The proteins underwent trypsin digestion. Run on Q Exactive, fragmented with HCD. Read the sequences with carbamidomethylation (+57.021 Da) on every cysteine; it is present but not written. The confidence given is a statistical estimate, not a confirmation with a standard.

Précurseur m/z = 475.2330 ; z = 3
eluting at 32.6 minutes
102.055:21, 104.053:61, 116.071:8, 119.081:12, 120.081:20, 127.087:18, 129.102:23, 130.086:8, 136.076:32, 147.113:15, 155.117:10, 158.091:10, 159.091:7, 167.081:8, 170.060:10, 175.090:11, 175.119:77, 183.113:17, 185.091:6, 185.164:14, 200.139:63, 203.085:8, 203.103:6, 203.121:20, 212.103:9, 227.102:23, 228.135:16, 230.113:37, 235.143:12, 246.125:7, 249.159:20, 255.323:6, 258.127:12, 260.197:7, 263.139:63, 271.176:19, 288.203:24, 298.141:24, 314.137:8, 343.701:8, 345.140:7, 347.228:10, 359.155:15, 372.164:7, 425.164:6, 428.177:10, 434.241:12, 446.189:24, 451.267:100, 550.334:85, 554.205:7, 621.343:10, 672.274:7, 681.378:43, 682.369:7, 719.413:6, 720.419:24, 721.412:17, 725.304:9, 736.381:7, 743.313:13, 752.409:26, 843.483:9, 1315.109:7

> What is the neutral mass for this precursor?
1422.677 Da, which is the difference m/z − 1.00728 multiplied by 3.

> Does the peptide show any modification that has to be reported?
Nope.

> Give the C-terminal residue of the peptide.
R = arginine.

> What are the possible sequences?
1. TQESPEAMVYLR: high, 99%

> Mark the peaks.
451.267: y_3, 550.334: y_4, 175.119: y_1, 263.139: int. VY, 104.053: imm(M), 681.378: y_5, 230.113: b_2, 136.076: imm(Y), 752.409: y_6, 446.189: b_4, 298.141: int. PEA, 288.203: y_2, 227.102: int. PE, 102.055: imm(E), 271.176: y_2-NH3, 359.155: b_3, 743.313: b_7, 434.241: y_3-NH3, 235.143: int. VY-CO, 175.090: int. AM-CO, 158.091: y_1-NH3, 428.177: b_4-H2O, 725.304: b_7-H2O, 212.103: b_2-H2O, 167.081: int. SP-H2O, 314.137: int. ESP, 203.085: int. AM, 672.274: b_6, 345.140: int. QES, 185.091: int. SP